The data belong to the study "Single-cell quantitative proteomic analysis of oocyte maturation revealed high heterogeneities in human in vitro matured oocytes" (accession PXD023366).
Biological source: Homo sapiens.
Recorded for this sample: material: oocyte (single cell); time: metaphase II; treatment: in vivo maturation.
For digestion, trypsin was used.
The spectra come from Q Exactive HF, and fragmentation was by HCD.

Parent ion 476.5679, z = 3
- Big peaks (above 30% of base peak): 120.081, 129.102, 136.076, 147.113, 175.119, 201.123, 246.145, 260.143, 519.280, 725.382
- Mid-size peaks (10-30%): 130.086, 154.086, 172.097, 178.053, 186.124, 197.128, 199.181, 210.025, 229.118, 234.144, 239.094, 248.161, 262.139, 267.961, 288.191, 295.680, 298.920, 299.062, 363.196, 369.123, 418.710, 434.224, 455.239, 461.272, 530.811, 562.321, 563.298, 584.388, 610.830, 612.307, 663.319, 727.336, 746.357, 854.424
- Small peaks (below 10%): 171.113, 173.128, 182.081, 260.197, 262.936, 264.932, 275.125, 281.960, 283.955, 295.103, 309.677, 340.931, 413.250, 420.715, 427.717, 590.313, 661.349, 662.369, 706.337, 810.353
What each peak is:
m/z 175.119: y1
m/z 260.143: b4^2+
m/z 309.677: b5^2+
m/z 455.239: precursor-CH4SO^3+
m/z 519.280: b4
m/z 663.319: y5
m/z 746.357: y6-CH4SO
m/z 810.353: y6
Best match: RQPHVM[+15.9949]SQWSR
Assignment confidence: 80%
Competing matches: nothing close